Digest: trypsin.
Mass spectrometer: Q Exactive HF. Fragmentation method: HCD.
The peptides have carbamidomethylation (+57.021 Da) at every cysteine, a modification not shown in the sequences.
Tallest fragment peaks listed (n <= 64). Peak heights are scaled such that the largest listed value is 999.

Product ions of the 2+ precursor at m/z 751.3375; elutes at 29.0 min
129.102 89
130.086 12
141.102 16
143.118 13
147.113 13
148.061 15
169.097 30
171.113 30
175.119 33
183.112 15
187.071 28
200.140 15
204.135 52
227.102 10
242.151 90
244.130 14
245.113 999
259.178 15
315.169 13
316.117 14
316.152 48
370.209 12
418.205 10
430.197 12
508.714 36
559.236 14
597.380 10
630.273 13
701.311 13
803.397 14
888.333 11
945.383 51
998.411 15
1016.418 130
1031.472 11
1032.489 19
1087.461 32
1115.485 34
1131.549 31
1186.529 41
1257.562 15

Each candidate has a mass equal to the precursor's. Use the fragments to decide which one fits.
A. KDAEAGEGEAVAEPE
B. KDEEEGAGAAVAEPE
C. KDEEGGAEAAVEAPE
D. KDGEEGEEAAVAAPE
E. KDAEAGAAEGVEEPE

Select D (KDGEEGEEAAVAAPE). Matched b and y ions per candidate: 6 for A, 4 for B, 7 for C, 12 for D and 5 for E.

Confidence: 99%
Assignments: 245.11 is y2 | 1016.42 is b10 | 242.15 is internal AAV | 945.38 is b9 | 316.15 is y3 | 1186.53 is b12 | 508.71 is b10++ | 1115.49 is b11 | 169.10 is internal AP | 171.11 is internal AV | 187.07 is internal GE | 141.10 is internal AP-CO | 1257.56 is b13 | 998.41 is b10-H2O | 148.06 is y1 | 316.12 is internal GEE | 244.13 is b2 | 559.24 is b5 | 143.12 is internal AV-CO | 430.20 is b4 | 227.10 is b2-NH3